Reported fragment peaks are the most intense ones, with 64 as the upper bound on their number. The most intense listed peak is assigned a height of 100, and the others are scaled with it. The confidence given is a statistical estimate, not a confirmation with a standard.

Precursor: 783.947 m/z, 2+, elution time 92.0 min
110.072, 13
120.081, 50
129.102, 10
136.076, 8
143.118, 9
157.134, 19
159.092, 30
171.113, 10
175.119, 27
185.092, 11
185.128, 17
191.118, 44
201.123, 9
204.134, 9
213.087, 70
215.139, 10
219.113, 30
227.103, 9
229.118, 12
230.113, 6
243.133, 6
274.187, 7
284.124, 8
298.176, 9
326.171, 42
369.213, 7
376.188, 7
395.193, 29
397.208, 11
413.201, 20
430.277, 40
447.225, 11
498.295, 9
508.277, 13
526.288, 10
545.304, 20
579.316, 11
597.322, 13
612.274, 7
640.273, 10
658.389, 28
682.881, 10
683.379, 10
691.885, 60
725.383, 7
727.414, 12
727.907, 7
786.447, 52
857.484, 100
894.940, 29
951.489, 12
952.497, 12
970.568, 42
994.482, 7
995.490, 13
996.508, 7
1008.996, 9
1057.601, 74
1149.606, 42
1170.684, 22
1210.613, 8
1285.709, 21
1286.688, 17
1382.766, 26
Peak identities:
y1 +R 175.119
y2 +V 274.187
y4 +GV 430.277
y5 +D 545.304
y6 +L 658.389
y7 +Q 786.447
y8 +A 857.484
y9 +L 970.568
y10 +S 1057.601
y11 +L 1170.684
y12 +D 1285.709
y13 +P 1382.766
y13²⁺ 691.885
b2 +IA 185.128
b4 +PD 397.208
b6 +LS 597.322
y13-H2O²⁺ 682.881
b6-H2O 579.316
a2 157.134
a4 369.213
internal-PD-CO 185.092
internal-LS 201.123
internal-PD 213.087
internal-DL 229.118
internal-APD 284.124
internal-PDL 326.171
internal-PDLS 413.201
internal-PDLSL 526.288
y13-H2O²⁺ iso1 683.379
Putative IDs:
1. IAPDLSLAQLDGVVR - 99%
Mods: none
Backbone bonds with an ion: 12 of 14
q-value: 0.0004
From protein: Dihydroorotate dehydrogenase (quinone) (pyrD, A0ABX6EK96)
Position in protein: 210-224

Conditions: Sample source (organism): Methylocystis hydrogenophila. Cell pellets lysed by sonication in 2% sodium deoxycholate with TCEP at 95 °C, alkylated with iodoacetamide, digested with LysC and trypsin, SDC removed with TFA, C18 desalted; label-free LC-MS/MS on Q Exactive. For digestion, trypsin was used. MS/MS acquired on Q Exactive.